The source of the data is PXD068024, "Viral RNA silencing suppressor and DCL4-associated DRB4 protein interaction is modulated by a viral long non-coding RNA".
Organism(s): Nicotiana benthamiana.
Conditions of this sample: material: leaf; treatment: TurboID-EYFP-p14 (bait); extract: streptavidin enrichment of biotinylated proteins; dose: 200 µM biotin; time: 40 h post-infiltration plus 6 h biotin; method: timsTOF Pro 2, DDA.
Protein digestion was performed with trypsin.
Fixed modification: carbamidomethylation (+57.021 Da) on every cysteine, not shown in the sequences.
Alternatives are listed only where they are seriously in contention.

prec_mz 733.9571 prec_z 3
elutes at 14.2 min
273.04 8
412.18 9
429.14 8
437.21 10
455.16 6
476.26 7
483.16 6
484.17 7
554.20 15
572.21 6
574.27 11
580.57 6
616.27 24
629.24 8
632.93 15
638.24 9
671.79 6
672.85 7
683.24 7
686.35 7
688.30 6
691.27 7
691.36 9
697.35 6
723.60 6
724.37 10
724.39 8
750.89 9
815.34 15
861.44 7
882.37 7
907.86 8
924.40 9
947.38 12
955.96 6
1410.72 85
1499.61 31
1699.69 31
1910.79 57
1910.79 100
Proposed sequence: ECPNAECGAGTFM(+15.99)ANHFDR
Probability: 90%
Modified residues: oxidation on M13; Chemical formula: C89H130N28O32S3; Theoretical neutral mass: 2198.8568 Da; Explained intensity: 38%; Measured neutral mass: 2198.849 Da; Residues the ladder does not order: E1-C2, P3-N4, C7-N15, F17-R19
Ion assignments: y(17) at 1910.79, y(15) at 1699.69, y(13) at 1499.61, b(5)-H2O at 554.20, y(17)-NH3^2 at 947.38, y(4) at 574.27, y(3) at 437.21, internal PNAE at 412.18, b(6)-H2O at 683.24, b(5) at 572.21